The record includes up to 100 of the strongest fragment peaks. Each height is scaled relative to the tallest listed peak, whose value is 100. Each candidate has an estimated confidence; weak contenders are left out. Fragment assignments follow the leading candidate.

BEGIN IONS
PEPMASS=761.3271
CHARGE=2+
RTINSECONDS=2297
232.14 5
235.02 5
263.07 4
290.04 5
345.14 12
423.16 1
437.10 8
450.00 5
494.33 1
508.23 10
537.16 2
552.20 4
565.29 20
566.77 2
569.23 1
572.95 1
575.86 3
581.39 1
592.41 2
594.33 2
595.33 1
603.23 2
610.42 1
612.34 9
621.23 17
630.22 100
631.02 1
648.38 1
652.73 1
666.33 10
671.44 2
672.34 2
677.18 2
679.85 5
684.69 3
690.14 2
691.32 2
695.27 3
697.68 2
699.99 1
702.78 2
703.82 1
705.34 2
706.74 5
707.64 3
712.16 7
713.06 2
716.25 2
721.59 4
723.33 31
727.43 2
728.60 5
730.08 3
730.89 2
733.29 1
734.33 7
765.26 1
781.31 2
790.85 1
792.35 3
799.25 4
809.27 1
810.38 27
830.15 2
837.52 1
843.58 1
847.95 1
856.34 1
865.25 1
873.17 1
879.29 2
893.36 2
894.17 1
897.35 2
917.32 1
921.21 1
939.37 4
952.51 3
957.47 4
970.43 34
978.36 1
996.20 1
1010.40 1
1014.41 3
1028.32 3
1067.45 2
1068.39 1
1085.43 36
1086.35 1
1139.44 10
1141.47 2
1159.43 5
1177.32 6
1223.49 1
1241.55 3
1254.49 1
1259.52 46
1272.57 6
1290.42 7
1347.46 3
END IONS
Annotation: 232.14 is y(2) | 345.14 is y(3) | 508.23 is y(4) | 565.29 is y(5) | 666.33 is y(6) | 723.33 is y(7) | 810.38 is y(8) | 970.43 is y(9) | 1085.43 is y(10) | 1259.52 is y(11) | 630.22 is y(11)(2+) | 679.85 is y(12)(2+) | 263.07 is b(2) | 437.10 is b(3) | 552.20 is b(4) | 712.16 is b(5) | 799.25 is b(6) | 1014.41 is b(9) | 1177.32 is b(10) | 1290.42 is b(11) | 1347.46 is b(12) | 705.34 is y(7)-H2O | 792.35 is y(8)-H2O | 952.51 is y(9)-H2O | 1241.55 is y(11)-H2O | 621.23 is y(11)-H2O(2+) | 939.37 is b(8)-H2O | 1159.43 is b(10)-H2O | 1272.57 is b(11)-H2O | 235.02 is a(2) | 713.06 is b(5) isotope | 1086.35 is y(10) isotope
Match: YVC[Propionamide]DC[Carbamidomethyl]SGTGYLGR (0.90)
PTMs: propionamide on C3 and carbamidomethylation on C5
Molecular formula: C63H96N18O22S2
Precursor mass error: +0.6 ppm
Bonds covered: 12 of 12
Order taken from the database: none

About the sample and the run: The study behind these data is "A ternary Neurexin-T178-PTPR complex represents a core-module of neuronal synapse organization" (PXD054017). Species in the dataset: Mus musculus and Rattus norvegicus. Conditions of this sample: material: brain membrane fraction; treatment: affinity purification with anti-NRX1-3; method: Orbitrap Elite, CID top10. The digesting enzyme was trypsin. The fragment scans are low resolution (about ±0.5 m/z).